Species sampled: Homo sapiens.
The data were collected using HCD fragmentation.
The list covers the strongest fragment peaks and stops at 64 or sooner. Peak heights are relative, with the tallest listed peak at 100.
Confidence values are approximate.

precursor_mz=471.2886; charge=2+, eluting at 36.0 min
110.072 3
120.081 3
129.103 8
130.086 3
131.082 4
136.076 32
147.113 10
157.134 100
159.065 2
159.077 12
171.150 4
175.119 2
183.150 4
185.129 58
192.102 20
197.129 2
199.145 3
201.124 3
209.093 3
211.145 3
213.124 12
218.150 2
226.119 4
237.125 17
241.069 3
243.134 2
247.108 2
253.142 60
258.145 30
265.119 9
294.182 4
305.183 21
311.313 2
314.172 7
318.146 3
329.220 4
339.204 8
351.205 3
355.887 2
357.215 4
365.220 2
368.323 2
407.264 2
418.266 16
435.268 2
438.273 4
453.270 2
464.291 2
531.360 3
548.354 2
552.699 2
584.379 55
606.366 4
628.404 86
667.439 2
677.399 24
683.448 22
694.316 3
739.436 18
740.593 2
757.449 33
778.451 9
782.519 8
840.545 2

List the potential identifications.
ALEPILSAK
Reliability: 99%
Alternatives: none found

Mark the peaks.
157.134 (a2+), 628.404 (y6+), 185.129 (b2+), 757.449 (y7+), 305.183 (y3+), 739.436 (y7-H2O+), 418.266 (y4+), 159.077 (int. SA), 147.113 (y1+), 129.103 (y1-H2O+), 314.172 (b3+), 131.082 (int. SA-CO), 183.150 (int. PI-CO), 130.086 (y1-NH3+), 201.124 (y2-NH3+), 211.145 (int. PI), 243.134 (int. LE), 218.150 (y2+), 453.270 (int. LEPI)